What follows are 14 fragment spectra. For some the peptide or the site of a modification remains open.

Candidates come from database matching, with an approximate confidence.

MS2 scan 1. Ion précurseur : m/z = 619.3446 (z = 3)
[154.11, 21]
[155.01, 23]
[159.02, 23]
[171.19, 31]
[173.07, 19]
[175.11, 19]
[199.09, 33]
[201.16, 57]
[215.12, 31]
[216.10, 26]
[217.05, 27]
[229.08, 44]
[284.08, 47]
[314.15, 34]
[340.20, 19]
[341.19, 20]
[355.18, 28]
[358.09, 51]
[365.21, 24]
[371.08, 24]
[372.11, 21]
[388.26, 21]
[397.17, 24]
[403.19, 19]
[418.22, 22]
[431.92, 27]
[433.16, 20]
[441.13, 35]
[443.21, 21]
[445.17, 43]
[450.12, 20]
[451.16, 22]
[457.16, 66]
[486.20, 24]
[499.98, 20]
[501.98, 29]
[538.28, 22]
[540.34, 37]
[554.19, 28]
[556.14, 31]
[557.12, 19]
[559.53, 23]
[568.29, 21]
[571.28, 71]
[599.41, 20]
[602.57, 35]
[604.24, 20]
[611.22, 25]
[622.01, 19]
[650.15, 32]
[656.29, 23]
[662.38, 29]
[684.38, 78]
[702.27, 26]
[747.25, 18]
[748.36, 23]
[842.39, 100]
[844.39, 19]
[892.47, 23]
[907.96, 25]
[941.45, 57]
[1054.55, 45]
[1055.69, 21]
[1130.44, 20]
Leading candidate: VEEIMTVIVSALSTVHK
Certainty: almost certain
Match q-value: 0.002 | Protein match: Serine/threonine protein kinase (Tery_0247, Q119U1) | Location: 166-182 | Residues the ladder does not order: V1-E2, I4-V7, S10-A11, S13-V15, H16-K17
Peak labels: y2 (284.08); y5 (571.28); y6 (684.38); y8 (842.39); y9 (941.45); y10 (1054.55); b2 (229.08); b3 (358.09); y3-H2O (365.21); y5-NH3 (554.19); y11-H2O^2+ (568.29); a2 (201.16); a4 (443.21); y10 isotope (1055.69)

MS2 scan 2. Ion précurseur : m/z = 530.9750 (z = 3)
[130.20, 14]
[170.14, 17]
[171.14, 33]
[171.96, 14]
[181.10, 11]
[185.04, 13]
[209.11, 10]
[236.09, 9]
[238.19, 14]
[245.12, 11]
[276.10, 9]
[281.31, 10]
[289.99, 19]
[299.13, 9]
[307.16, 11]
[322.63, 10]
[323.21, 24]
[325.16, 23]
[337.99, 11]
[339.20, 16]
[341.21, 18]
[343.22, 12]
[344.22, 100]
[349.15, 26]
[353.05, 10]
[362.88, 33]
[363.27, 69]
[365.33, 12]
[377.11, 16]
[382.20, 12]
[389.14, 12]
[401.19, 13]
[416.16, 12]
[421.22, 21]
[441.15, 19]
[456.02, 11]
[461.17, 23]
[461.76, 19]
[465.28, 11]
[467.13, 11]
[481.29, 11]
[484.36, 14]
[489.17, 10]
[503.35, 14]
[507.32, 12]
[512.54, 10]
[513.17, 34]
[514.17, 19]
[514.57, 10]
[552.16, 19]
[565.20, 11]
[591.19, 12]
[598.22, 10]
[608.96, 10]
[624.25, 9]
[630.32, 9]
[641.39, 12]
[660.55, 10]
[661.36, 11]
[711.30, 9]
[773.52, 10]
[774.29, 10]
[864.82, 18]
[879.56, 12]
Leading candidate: unknown

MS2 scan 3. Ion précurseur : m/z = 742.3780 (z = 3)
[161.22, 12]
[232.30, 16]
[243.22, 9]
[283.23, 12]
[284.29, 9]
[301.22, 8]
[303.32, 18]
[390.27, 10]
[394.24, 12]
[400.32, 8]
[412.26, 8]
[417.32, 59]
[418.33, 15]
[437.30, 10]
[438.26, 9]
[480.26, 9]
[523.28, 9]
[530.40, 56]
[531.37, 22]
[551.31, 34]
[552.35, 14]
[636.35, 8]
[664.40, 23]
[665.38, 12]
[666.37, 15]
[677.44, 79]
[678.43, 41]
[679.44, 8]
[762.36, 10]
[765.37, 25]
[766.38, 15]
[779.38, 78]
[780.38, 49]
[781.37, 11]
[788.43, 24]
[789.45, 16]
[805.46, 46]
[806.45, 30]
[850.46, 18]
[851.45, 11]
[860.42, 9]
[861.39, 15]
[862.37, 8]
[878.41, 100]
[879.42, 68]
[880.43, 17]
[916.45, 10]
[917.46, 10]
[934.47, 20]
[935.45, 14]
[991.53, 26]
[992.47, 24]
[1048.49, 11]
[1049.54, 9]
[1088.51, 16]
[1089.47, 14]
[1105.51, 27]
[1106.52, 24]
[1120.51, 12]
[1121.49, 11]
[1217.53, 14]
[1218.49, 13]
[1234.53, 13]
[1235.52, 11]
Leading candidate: none found

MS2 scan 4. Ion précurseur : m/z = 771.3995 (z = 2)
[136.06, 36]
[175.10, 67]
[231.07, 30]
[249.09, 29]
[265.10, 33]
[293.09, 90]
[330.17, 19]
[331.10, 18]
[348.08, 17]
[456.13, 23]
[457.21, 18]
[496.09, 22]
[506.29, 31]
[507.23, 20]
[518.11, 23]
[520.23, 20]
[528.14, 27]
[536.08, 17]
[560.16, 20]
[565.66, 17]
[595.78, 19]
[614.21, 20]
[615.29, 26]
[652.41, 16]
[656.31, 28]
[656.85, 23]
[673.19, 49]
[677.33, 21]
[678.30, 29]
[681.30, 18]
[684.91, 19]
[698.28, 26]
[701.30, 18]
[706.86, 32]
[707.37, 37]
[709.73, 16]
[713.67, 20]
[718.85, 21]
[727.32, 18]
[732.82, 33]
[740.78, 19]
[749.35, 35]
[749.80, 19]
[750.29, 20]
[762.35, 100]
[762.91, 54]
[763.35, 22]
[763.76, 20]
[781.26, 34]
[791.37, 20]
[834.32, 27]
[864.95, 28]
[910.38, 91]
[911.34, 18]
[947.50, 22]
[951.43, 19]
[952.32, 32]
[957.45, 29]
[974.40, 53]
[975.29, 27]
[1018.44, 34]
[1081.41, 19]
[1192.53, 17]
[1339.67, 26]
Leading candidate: no peptide assigned

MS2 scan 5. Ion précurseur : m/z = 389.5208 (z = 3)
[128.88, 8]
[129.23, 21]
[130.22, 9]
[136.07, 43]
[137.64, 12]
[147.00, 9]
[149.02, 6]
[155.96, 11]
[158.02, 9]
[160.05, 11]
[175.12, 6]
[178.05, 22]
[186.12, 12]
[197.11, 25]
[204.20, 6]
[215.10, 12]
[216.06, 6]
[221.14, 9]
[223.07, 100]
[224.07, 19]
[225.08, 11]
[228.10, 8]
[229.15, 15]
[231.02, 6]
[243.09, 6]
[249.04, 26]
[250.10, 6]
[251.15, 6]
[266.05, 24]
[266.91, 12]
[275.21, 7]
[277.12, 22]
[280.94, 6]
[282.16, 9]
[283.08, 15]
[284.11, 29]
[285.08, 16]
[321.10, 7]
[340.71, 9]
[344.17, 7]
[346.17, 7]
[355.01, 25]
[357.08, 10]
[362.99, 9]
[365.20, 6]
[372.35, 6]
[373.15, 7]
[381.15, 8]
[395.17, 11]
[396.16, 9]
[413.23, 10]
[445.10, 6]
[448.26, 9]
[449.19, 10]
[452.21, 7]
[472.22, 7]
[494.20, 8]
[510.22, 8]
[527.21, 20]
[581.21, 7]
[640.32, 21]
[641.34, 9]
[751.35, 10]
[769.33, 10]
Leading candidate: SYFEINEHK
Certainty: almost certain
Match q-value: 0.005 | Protein match: Chromophore lyase CpcT/CpeT 2 (cpcT2, Q10UX2) | Location: 150-158 | Residues the ladder does not order: S1-Y2, E4-N6
Peak labels: y1 (147.00); y2 (284.11); y3 (413.23); y6 (769.33); b2 (251.15); y3-H2O (395.17); a2 (223.07); y4 or b4 (527.21); y5 or b5 (640.32); immonium Y (136.07)

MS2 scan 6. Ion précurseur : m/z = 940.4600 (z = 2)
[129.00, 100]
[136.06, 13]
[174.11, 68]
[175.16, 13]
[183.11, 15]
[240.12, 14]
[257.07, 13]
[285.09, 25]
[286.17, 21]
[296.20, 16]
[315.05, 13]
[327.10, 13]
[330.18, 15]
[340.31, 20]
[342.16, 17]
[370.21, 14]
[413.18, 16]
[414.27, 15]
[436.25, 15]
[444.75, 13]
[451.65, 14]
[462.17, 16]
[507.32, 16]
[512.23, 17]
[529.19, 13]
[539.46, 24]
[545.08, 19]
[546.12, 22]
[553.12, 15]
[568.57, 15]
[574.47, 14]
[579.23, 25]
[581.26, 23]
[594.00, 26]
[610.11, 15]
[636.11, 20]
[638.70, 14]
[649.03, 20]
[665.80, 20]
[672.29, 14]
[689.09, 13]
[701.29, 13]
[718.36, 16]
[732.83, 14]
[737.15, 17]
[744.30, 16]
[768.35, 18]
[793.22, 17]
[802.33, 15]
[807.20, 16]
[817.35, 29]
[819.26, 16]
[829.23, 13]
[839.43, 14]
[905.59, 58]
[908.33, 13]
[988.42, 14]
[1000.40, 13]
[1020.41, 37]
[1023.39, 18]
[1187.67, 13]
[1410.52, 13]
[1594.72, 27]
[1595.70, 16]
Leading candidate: unknown

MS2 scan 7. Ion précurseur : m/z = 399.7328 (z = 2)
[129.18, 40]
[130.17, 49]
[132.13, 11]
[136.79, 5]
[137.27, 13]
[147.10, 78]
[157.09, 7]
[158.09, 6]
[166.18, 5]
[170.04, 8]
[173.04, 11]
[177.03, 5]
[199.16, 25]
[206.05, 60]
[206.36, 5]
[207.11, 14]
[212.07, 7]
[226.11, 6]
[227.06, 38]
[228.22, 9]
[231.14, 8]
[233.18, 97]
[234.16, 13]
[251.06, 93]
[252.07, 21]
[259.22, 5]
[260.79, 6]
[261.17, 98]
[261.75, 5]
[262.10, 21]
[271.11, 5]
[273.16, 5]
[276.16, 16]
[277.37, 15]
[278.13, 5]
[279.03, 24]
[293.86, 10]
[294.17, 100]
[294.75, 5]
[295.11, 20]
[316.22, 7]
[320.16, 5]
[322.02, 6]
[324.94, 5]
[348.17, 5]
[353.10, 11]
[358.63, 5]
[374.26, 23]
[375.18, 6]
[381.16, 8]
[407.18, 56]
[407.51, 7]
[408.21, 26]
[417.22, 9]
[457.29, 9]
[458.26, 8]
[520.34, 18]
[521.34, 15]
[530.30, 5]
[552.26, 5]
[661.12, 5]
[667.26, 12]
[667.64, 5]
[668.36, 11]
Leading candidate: HKSGGKGK
Certainty: less likely
Peak labels: y1 (147.10); b3 (353.10); y1-H2O (129.18)

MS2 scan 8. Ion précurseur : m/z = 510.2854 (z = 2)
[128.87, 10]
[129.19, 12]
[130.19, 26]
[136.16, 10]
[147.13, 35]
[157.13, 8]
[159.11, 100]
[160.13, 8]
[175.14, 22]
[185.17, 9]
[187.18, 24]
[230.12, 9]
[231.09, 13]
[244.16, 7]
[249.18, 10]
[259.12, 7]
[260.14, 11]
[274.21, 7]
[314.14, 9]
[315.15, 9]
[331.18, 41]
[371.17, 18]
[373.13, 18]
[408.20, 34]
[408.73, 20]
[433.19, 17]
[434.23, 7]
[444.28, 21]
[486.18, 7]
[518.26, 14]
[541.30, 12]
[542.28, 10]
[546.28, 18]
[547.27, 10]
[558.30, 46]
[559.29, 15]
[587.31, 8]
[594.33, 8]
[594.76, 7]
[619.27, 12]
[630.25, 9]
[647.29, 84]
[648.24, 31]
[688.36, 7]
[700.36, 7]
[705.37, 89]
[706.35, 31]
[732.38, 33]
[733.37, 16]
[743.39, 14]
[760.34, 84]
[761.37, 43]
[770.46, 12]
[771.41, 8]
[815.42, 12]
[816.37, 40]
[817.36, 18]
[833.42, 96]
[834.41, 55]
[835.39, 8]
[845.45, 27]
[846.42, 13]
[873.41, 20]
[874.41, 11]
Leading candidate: KEGNGFIVR
Certainty: less likely
Other candidates: KGENGFIVR [less likely]; RC[Carbamidomethyl]KTDVIK [less likely]
Peak labels for the first candidate: y1 (175.14); y2 (274.21); y6 (705.37); b3 (315.15); b5 (486.18); b8 (845.45); y1-H2O (157.13); y6-NH3 (688.36); y8-H2O (873.41); a2 (230.12); y6 isotope (706.35); b8 isotope (846.42); y8-H2O isotope (874.41)

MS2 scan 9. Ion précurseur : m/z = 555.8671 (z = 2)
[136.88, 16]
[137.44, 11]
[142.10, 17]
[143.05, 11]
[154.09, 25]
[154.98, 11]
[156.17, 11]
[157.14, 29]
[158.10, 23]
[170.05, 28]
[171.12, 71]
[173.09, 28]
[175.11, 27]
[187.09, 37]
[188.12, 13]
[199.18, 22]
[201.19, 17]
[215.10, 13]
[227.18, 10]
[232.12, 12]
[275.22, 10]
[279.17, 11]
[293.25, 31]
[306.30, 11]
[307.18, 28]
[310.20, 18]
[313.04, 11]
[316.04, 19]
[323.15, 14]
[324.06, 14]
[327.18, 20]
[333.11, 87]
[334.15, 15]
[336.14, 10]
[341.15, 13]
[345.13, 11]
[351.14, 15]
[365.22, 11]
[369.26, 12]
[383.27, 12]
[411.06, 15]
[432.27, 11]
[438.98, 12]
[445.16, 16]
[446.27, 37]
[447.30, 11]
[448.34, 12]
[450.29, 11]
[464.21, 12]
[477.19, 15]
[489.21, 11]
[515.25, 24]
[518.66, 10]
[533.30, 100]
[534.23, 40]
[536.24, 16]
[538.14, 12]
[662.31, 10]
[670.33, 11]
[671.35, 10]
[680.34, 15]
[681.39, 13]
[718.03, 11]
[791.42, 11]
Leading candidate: unassigned

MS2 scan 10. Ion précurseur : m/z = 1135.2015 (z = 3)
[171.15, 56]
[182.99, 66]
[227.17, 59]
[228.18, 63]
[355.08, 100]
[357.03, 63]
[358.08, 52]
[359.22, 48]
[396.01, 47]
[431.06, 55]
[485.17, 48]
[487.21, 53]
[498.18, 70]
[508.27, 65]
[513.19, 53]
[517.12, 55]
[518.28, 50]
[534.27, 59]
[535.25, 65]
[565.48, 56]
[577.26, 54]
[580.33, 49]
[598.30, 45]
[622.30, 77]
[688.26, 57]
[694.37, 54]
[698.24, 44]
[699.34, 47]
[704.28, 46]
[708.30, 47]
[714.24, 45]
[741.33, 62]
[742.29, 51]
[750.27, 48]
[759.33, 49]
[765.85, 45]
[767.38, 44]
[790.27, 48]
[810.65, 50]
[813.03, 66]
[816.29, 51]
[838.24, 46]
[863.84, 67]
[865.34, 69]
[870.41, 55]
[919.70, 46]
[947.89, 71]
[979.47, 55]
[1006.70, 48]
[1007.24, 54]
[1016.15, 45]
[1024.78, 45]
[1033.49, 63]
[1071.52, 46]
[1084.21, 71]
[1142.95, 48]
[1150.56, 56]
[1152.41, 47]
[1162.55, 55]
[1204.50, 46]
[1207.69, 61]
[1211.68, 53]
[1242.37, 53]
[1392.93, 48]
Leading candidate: no confident match

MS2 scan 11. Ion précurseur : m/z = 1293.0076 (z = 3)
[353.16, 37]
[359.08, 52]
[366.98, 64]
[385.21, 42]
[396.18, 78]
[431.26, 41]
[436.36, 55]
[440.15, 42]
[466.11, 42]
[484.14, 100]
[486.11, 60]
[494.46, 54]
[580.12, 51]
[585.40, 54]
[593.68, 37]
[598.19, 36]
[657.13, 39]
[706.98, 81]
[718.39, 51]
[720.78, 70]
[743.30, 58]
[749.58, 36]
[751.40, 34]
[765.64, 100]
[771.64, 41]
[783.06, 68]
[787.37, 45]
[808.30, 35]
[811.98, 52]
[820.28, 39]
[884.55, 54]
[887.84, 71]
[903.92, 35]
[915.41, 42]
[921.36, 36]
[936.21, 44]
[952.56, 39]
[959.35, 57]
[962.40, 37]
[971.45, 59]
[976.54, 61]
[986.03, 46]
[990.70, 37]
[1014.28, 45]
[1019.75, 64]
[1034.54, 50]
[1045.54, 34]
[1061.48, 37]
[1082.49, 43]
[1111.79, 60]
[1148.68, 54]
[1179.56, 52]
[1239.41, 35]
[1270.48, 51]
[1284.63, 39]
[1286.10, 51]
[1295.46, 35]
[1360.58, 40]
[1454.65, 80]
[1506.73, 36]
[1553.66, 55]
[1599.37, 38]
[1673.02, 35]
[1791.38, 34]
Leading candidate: no confident match

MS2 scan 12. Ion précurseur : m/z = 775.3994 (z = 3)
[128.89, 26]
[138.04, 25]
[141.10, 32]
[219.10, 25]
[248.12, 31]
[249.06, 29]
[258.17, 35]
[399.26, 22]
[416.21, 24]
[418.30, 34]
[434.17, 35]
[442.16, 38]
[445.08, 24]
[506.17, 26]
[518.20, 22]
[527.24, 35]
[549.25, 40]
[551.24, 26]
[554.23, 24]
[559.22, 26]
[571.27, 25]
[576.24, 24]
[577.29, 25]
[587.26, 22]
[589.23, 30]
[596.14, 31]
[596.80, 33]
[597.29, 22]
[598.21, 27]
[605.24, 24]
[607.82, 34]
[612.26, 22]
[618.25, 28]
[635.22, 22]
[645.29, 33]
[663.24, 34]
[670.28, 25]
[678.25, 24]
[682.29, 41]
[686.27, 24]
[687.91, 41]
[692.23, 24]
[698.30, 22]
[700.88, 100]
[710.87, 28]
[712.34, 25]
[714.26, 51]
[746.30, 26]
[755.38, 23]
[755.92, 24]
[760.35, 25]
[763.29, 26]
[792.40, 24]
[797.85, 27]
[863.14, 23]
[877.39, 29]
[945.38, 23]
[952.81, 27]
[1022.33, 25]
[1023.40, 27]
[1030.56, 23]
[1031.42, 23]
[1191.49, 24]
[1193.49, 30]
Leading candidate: unassigned

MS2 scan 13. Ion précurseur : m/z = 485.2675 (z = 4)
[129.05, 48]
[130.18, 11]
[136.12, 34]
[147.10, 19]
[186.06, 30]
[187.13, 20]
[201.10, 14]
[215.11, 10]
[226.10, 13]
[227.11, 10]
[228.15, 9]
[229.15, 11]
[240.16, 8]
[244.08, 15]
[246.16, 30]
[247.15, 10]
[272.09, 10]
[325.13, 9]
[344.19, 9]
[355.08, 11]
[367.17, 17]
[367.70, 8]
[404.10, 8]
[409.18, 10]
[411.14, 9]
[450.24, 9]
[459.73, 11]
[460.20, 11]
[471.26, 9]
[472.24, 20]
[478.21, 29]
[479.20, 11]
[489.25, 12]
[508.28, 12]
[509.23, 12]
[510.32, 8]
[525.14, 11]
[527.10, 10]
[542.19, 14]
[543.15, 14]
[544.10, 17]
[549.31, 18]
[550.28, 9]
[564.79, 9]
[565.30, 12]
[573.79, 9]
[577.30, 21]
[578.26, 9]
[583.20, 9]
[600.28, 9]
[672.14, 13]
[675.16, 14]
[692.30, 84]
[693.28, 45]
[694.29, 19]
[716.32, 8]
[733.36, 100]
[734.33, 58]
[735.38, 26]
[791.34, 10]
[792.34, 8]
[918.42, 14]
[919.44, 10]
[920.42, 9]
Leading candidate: not identified

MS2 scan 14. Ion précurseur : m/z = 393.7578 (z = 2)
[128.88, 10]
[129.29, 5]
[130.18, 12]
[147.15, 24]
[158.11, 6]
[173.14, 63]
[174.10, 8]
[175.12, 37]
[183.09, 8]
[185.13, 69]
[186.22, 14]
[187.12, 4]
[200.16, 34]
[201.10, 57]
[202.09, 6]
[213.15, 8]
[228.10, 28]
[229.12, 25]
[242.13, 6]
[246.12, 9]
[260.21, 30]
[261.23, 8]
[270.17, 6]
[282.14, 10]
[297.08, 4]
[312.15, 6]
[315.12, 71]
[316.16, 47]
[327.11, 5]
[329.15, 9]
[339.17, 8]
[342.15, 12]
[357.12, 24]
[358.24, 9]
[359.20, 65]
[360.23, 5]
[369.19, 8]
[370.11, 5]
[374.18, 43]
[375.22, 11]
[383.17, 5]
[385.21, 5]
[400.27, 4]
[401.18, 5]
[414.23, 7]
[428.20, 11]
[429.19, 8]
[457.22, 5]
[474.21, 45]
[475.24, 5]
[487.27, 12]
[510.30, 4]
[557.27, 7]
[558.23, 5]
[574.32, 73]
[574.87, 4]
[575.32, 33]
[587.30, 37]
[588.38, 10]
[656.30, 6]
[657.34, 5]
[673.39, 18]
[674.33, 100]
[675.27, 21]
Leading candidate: IVSINLK
Certainty: almost certain
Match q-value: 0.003 | Protein match: Peptidase S9, prolyl oligopeptidase active site region (Tery_1371, Q115Z2) | Location: 148-154 | Residues the ladder does not order: none
Peak labels: y1 (147.15); y2 (260.21); y3 (374.18); y4 (487.27); y5 (574.32); y6 (673.39); b2 (213.15); y2-H2O (242.13); y3-NH3 (357.12); y5-NH3 (557.27); y6-NH3 (656.30); b3-H2O (282.14); b5-NH3 (510.30); a2 (185.13); y3 isotope (375.22)

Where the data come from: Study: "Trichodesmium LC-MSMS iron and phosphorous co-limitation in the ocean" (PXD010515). The biological source of the sample is Trichodesmium erythraeum IMS101. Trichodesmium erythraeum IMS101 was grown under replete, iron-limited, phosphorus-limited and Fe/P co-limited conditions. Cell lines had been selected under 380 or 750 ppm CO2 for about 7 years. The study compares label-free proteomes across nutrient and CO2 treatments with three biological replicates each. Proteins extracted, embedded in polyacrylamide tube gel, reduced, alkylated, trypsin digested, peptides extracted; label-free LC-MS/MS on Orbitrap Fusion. Conditions of this sample: strain: IMS101. The proteins underwent trypsin digestion. MS instrument: Orbitrap Fusion. Fragments were measured at unit resolution, so match them within 0.5 m/z.